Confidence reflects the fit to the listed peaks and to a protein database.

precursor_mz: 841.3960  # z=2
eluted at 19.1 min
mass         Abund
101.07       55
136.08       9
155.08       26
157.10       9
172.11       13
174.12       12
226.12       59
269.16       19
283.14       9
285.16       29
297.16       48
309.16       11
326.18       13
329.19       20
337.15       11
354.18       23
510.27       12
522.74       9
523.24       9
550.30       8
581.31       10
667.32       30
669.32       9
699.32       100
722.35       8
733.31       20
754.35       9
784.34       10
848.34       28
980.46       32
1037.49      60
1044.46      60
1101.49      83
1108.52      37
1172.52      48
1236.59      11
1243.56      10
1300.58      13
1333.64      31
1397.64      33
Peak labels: {"101.07": "Imm-Q", "155.08": "internal PG", "157.10": "b2+", "226.12": "internal QP", "283.14": "internal GQP", "285.16": "b3+", "297.16": "internal PGAA", "329.19": "y3+", "354.18": "internal QPGA", "510.27": "b6+", "522.74": "y9++", "523.24": "y9++ 13C", "581.31": "b7+", "667.32": "y14-CH4SO++", "669.32": "y6-CH4SO+", "699.32": "y14++", "733.31": "y6+", "754.35": "y15-H2O++", "784.34": "y7-CH4SO+", "848.34": "y7+", "980.46": "y9-CH4SO+", "1037.49": "y10-CH4SO+", "1044.46": "y9+", "1101.49": "y10+", "1108.52": "y11-CH4SO+", "1172.52": "y11+", "1236.59": "y13-CH4SO+", "1243.56": "y12+", "1300.58": "y13+", "1333.64": "y14-CH4SO+", "1397.64": "y14+"}
Leading candidate: VGQPGAAGPVS[Formyl]PM[Oxidation]C[Carbamidomethyl]PGR
Posterior probability: 80%
Other candidates: VGQPGAAGPVS[Formyl]P[Oxidation]MC[Carbamidomethyl]PGR [10%]
The site of the modification is ambiguous.
Source protein: Alpha-2-HS-glycoprotein (Ahsg, P29699)
Protein positions: 323-339
Observed mass: 1680.777 Da

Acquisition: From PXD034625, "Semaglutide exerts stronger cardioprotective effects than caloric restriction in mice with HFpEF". The sample was sourced from Mus musculus. Aged female mice were fed a high-fat diet with angiotensin II infusion to model HFpEF, then treated with semaglutide, vehicle or pair feeding, and compared with chow controls. Left ventricle and plasma proteomes were measured. Conditions of this sample: material: blood plasma. Enzyme used for proteolysis: trypsin. Fragmentation type: HCD.